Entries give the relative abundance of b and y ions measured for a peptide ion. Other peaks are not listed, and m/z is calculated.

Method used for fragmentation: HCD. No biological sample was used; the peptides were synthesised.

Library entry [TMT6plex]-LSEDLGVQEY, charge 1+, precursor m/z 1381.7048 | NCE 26
1200.631(79) [b9+] 1071.588(60) [b8+] 1039.458(3) [y9+] 943.530(100) [b7+] 844.461(53) [b6+] 823.383(1) [y7+] 787.440(44) [b5+] 708.356(1) [y6+]
674.356(80) [b4+] 559.329(17) [b3+] 439.182(2) [y3+] 430.286(6) [b2+] 343.254(9) [b1+] 182.081(1) [y1+]

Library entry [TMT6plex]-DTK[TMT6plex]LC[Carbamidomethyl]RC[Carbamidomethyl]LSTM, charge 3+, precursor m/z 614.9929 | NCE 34
1040.469(6) [y8+] 927.385(8) [y7+] 796.936(7) [b9++] 767.354(4) [y6+] 753.420(5) [b8++] 749.891(60) [y10++] 699.367(12) [y9++] 696.878(7) [b7++]
616.863(22) [b6++] 538.812(47) [b5++] 458.797(85) [b4++] 446.245(8) [b2+] 402.255(50) [b3++] 345.197(100) [b1+] 338.138(5) [y3+] 251.106(46) [y2+]
150.058(63) [y1+]

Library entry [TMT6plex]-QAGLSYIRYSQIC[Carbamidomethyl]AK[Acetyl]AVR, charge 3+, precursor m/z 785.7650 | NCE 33
1237.636(21) [y10+] 1091.088(47) [b17++] 1074.572(15) [y9+] 1041.554(37) [b16++] 1006.035(46) [b15++] 999.533(78) [y17++] 964.015(41) [y16++] 962.551(17) [b7+]
885.464(17) [b13++] 859.482(28) [y7+] 849.467(32) [b6+] 805.449(19) [b12++] 748.907(23) [b11++] 746.398(41) [y6+] 686.403(43) [b5+] 684.877(11) [b10++]
599.371(15) [b4+] 586.367(21) [y5+] 559.830(47) [b8++] 515.330(14) [y4+] 486.287(10) [b3+] 429.266(20) [b2+] 358.229(53) [b1+] 274.187(15) [y2+]
175.119(100) [y1+]

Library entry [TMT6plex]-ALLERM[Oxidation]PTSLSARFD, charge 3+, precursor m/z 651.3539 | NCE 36
993.500(40) [y9+] 795.400(40) [y7+] 656.418(40) [b4+] 595.283(20) [y5+] 527.375(40) [b3+] 414.291(40) [b2+] 406.763(100) [b5++] 301.207(20) [b1+]
281.113(40) [y2+]

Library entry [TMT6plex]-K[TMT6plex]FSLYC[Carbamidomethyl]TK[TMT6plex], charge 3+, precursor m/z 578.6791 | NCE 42
1358.754(1) [b7+] 1257.707(2) [b6+] 1147.602(9) [y7+] 1097.676(6) [b5+] 1000.534(8) [y6+] 934.613(8) [b4+] 913.501(9) [y5+] 821.529(12) [b3+]
800.417(28) [y4+] 734.497(7) [b2+] 679.881(3) [b7++] 637.354(46) [y3+] 629.357(9) [b6++] 587.428(18) [b1+] 549.342(18) [b5++] 477.323(48) [y2+]
467.810(36) [b4++] 411.268(96) [b3++] 376.276(100) [y1+] 367.752(23) [b2++] 294.218(27) [b1++]